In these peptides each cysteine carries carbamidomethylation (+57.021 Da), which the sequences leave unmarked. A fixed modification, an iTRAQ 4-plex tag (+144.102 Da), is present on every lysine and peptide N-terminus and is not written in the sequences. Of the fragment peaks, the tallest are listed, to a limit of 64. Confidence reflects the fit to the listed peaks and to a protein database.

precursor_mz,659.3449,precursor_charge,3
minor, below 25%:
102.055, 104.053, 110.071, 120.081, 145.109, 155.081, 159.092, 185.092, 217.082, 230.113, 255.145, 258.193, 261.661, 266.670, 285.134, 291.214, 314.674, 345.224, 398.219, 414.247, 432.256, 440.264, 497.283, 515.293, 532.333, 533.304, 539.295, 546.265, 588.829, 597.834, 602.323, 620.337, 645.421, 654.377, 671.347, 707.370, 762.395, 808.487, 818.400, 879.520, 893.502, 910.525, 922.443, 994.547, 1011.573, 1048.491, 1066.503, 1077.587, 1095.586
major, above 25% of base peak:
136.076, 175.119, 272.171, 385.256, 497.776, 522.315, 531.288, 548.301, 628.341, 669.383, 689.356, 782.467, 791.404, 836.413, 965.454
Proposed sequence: LSSTSSEETQLFHIPR
Match probability: 0.99
Formula: C83[13C]3H138N23[15N]O29; Monoisotopic mass: 1975.0133 Da; Matched intensity: 64%; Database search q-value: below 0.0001; Protein match: Prominin-2 (Prom2, Q3UUY6); Protein positions: 814-829; Neutral mass: 1975.013 Da
Annotated peaks:
immonium E 102.055
immonium H 110.071
immonium F 120.081
intact tag 145.109
y1+ 175.119
internal SE 217.082
internal TQ 230.113
y2-NH3+ 255.145
b1+ 258.193
y4++ 261.661
y2+ 272.171
internal FH 285.134
b2+ 345.224
y3+ 385.256
internal LFH 398.219
b3-H2O+ 414.247
b3+ 432.256
y8-H2O++ 497.283
y8-NH3++ 497.776
b4-H2O+ 515.293
y4+ 522.315
b4+ 533.304
b5-H2O+ 602.323
b5+ 620.337
y5+ 669.383
b6-H2O+ 689.356
b6+ 707.370
y6+ 782.467
b7-H2O+ 818.400
b7+ 836.413
y7-NH3+ 893.502
y7+ 910.525
b8+ 965.454
y8-NH3+ 994.547
y8+ 1011.573
b9-H2O+ 1048.491
b9+ 1066.503

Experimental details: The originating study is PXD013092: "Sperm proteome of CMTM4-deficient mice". In terms of species, the sample is from Mus musculus. The sample: material: sperm; itraq mix: Cmtm4 knockout and wild type. Proteolysis was carried out with trypsin. The spectra were recorded on Q Exactive.